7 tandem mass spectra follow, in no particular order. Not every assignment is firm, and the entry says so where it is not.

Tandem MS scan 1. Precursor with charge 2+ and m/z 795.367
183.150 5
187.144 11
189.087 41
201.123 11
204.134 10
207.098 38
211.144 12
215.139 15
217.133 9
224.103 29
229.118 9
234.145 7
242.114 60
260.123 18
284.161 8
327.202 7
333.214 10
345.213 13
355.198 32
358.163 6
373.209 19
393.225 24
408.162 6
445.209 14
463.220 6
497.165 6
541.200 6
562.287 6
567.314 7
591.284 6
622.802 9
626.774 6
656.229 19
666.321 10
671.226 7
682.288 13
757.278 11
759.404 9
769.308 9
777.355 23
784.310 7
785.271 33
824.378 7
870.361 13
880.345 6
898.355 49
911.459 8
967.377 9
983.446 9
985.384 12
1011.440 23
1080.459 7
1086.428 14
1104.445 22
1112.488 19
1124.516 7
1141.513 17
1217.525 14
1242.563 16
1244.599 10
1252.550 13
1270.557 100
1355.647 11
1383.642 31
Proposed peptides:
* GTTLINSSHDDELST (firm)
Chemical formula: C64H104N18O29 | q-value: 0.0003 | Protein match: ARF guanine-nucleotide exchange factor 2 (GEA2, P39993) | Protein positions: 867-881
Identified fragments:
* 187.14 = internal TL-28
* 189.09 = y2-18
* 201.12 = internal LS
* 207.10 = y2
* 215.14 = internal TL
* 242.11 = b3-18
* 260.12 = b3
* 345.21 = a4
* 355.20 = b4-18
* 358.16 = internal DEL
* 373.21 = b4
* 497.17 = internal HDDE
* 626.77 = b12-18^2+
* 911.46 = b9
* 1086.43 = y10-18
* 1104.45 = y10
* 1141.51 = b11
* 1217.53 = y11
* 1242.56 = a12
* 1252.55 = b12-18
* 1270.56 = b12
* 1355.65 = a13
* 1383.64 = b13

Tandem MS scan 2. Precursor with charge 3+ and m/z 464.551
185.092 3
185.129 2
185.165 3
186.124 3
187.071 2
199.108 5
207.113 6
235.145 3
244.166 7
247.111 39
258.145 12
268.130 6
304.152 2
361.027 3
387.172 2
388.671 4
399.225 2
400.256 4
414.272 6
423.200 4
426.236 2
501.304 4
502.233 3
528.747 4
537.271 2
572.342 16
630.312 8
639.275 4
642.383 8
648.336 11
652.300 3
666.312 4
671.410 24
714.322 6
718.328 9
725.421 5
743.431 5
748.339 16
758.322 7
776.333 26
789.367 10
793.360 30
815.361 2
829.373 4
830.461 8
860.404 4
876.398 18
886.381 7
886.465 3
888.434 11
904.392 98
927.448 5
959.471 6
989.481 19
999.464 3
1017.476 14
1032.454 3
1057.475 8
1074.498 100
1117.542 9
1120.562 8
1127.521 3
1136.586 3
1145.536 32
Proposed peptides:
* ADVHDTHQIGAPM (firm)
Chemical formula: C58H90N18O20S | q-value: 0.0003 | Protein match: Pyruvate carboxylase 2 (PYC2, P32327) | Protein positions: 1096-1108
Identified fragments:
* 187.07 = b2
* 247.11 = y2
* 258.15 = a3
* 268.13 = b3-18
* 388.67 = b7^2+
* 423.20 = b4
* 528.75 = b10-18^2+
* 639.28 = b6
* 748.34 = a7
* 758.32 = b7-18
* 776.33 = b7
* 876.40 = a8
* 886.38 = b8-18
* 904.39 = b8
* 989.48 = a9
* 999.46 = b9-18
* 1017.48 = b9
* 1057.48 = b10-17
* 1074.50 = b10
* 1117.54 = a11
* 1127.52 = b11-18
* 1145.54 = b11

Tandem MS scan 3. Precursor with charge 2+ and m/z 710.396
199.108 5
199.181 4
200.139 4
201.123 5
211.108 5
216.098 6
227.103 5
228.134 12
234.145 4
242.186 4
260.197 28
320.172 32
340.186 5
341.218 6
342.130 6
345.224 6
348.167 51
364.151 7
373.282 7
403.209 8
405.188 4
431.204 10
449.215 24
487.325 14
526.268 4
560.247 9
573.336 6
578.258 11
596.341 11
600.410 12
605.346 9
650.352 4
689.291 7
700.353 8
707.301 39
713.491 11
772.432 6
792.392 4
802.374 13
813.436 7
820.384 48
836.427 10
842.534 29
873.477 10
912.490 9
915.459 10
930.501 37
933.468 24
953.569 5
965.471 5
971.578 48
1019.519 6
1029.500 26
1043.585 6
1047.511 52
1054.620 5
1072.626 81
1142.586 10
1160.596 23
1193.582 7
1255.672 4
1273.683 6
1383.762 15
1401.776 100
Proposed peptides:
* IN[Ammonia-loss]HTEELLNILK (fair)
Identified fragments:
* 200.14 = internal LN-28
* 211.11 = b2
* 228.13 = internal LN
* 242.19 = y2-18
* 260.20 = y2
* 320.17 = a3
* 341.22 = internal LLN
* 348.17 = b3
* 373.28 = y3
* 431.20 = b4-18
* 449.22 = b4
* 487.33 = y4
* 560.25 = b5-18
* 578.26 = b5
* 596.34 = y10-18^2+
* 600.41 = y5
* 605.35 = y10^2+
* 689.29 = b6-18
* 707.30 = b6
* 713.49 = y6
* 792.39 = a7
* 802.37 = b7-18
* 820.38 = b7
* 842.53 = y7
* 915.46 = b8-18
* 933.47 = b8
* 953.57 = y8-18
* 971.58 = y8
* 1019.52 = a9
* 1029.50 = b9-18
* 1047.51 = b9
* 1054.62 = y9-18
* 1072.63 = y9
* 1142.59 = b10-18
* 1160.60 = b10
* 1255.67 = b11-18
* 1273.68 = b11

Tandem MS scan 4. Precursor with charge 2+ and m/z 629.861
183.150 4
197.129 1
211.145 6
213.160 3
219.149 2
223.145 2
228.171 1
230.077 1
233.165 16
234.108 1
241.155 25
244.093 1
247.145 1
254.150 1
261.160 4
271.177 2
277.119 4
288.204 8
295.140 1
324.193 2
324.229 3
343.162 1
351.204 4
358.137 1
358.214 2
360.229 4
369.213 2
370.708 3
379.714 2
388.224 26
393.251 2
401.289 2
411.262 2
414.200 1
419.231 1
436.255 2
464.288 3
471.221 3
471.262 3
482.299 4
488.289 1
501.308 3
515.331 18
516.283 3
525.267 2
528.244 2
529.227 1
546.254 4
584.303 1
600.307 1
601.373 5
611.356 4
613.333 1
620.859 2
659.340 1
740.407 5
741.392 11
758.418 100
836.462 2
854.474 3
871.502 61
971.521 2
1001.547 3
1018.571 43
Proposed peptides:
* [Formyl]-IVFIQDNIIR (good)
Chemical formula: C58H95N15O16 | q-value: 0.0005 | Protein match: Nucleoporin NUP82 (NUP82, P40368) | Protein positions: 35-44
Identified fragments:
* 213.16 = a2
* 219.15 = internal VF-28
* 223.15 = b2-18
* 230.08 = internal DN
* 233.17 = internal FI-28
* 241.16 = b2
* 244.09 = internal QD
* 247.15 = internal VF
* 261.16 = internal FI
* 271.18 = y2-17
* 288.20 = y2
* 343.16 = internal DNI
* 358.14 = internal QDN
* 360.23 = a3
* 370.71 = y6-18^2+
* 379.71 = y6^2+
* 388.22 = b3
* 401.29 = y3
* 436.26 = y7^2+
* 471.22 = internal IQDN
* 488.29 = internal VFIQ
* 501.31 = b4
* 515.33 = y4
* 611.36 = b5-18
* 613.33 = y5-17
* 620.86 = prec-18^2+
* 740.41 = y6-18
* 741.39 = y6-17
* 758.42 = y6
* 854.47 = y7-17
* 871.50 = y7
* 971.52 = b8
* 1001.55 = y8-17
* 1018.57 = y8

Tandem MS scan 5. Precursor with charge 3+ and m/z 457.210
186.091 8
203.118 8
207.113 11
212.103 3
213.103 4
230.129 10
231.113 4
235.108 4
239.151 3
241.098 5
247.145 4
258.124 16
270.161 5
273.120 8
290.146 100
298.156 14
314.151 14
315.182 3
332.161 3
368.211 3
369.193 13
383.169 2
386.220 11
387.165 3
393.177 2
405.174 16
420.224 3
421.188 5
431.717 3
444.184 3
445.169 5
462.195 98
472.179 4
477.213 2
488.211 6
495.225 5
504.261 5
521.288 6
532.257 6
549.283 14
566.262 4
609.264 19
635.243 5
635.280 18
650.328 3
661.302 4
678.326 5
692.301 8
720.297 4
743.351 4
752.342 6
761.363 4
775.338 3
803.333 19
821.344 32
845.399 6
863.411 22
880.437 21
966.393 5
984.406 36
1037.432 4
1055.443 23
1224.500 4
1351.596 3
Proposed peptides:
* KWAYET[Dehydrated]FGDDR (good)
Chemical formula: C63H84N16O19 | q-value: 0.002 | Protein match: Acetyl-CoA carboxylase (ACC1, Q00955) | Protein positions: 80-90
Identified fragments:
* 203.12 = internal T[Dehydrated]F-28
* 207.11 = internal AY-28
* 213.10 = internal T[Dehydrated]F-18
* 230.13 = internal WA-28
* 231.11 = internal T[Dehydrated]F
* 235.11 = internal AY
* 258.12 = internal WA
* 273.12 = y2-17
* 290.15 = y2
* 298.16 = b2-17
* 315.18 = b2
* 368.21 = b3-18
* 369.19 = b3-17
* 386.22 = b3
* 387.17 = y3-18
* 405.17 = y3
* 421.19 = internal WAY
* 444.18 = y4-18
* 445.17 = y4-17
* 462.20 = y4
* 521.29 = a4
* 532.26 = b4-17
* 549.28 = b4
* 609.26 = y5
* 650.33 = a5
* 661.30 = b5-17
* 678.33 = b5
* 692.30 = y6
* 743.35 = b6-18
* 761.36 = b6
* 803.33 = y7-18
* 821.34 = y7
* 966.39 = y8-18
* 984.41 = y8
* 1037.43 = y9-18
* 1055.44 = y9
* 1224.50 = y10-17

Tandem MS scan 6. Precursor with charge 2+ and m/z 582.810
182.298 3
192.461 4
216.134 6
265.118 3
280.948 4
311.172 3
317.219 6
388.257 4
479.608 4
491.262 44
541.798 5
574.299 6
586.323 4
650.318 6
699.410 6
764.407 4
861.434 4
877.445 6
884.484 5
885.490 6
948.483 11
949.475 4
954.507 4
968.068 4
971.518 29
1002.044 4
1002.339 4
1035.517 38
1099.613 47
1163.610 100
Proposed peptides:
* KSANIDM[Oxidation]AGLK as its M+1 isotope (firm)
Chemical formula: C48H86N14O17S | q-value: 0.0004 | Protein match: Nucleoporin NUP159 (NUP159, P40477) | Protein positions: 830-840
Identified fragments:
* 216.13 = b2
* 317.22 = y3
* 388.26 = y4
* 586.32 = y6-64
* 650.32 = y6
* 699.41 = y7-64
* 877.45 = y8
* 884.48 = y9-64
* 885.49 = y9-64 13C
* 948.48 = y9
* 971.52 = y10-64
* 1035.52 = y10
* 1163.61 = prec

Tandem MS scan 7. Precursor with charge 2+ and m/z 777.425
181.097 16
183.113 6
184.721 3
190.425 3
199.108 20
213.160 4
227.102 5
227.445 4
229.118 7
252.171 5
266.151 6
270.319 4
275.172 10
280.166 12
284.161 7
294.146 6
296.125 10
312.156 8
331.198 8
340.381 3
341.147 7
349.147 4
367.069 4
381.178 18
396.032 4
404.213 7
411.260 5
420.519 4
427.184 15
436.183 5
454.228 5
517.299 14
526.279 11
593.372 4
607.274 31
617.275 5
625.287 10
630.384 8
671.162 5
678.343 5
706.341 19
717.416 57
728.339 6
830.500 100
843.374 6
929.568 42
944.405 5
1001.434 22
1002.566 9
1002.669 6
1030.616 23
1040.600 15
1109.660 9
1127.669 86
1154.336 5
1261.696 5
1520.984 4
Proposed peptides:
* [Glu->pyro-Glu]-ESLDPTVISIIEGAK (fair)
Identified fragments:
* 181.10 = internal PT-18
* 199.11 = internal PT
* 213.16 = internal VI
* 229.12 = internal LD
* 275.17 = y3
* 284.16 = a3
* 294.15 = b3-18
* 312.16 = b3
* 404.21 = y4
* 411.26 = internal PTVI
* 427.18 = b4
* 517.30 = y5
* 607.27 = b6-18
* 625.29 = b6
* 630.38 = y6
* 706.34 = b7-18
* 717.42 = y7
* 830.50 = y8
* 929.57 = y9
* 1030.62 = y10
* 1109.66 = y11-18
* 1127.67 = y11

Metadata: organism=Saccharomyces cerevisiae. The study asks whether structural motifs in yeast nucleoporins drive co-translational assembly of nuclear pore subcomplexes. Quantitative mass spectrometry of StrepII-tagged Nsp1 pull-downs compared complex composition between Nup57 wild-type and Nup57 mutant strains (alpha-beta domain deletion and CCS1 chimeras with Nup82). For digestion, trypsin was used. Acquisition instrument: Orbitrap Fusion Lumos. The peak lists were processed by MaxQuant, which moves fragments of known charge to their 1+ m/z.